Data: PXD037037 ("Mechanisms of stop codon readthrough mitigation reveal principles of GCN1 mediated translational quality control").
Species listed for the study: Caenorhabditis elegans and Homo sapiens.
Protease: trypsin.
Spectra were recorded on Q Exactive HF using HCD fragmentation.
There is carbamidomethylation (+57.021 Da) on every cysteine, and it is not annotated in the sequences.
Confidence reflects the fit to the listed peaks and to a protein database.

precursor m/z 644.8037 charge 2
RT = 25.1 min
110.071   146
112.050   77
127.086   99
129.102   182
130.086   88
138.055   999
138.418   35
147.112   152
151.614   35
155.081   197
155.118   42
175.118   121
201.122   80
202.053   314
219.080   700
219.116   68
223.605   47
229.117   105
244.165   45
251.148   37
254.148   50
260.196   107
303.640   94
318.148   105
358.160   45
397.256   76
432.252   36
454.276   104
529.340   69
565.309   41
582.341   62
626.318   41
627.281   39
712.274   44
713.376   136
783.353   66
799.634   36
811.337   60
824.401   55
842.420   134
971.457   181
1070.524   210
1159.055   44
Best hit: AM[Oxidation]VEEMQGHLK - almost certain, 99%
Mods: oxidation on M2 | Elemental formula: C53H89N15O18S2 | Monoisotopic mass: 1287.5951 Da | Mass error: -1.8 ppm | Bond coverage: 9 of 10 | From protein: Transducin beta-like protein 2 (TBL2, Q9Y4P3) | Residues: 407-417 | Stretches of unproven order: A1-M2
Interpreted peaks: {"147.112": "y1", "260.196": "y2", "397.256": "y3", "454.276": "y4", "582.341": "y5", "713.376": "y6", "842.420": "y7", "971.457": "y8", "1070.524": "y9", "219.080": "b2", "318.148": "b3", "129.102": "y1-H2O", "130.086": "y1-NH3", "565.309": "y5-NH3", "824.401": "y7-H2O", "155.081": "b2-CH4SO", "254.148": "b3-CH4SO", "201.122": "int(VE-CO)", "229.117": "int(VE)", "251.148": "int(HL)", "358.160": "int(VEE)", "110.071": "H immonium"}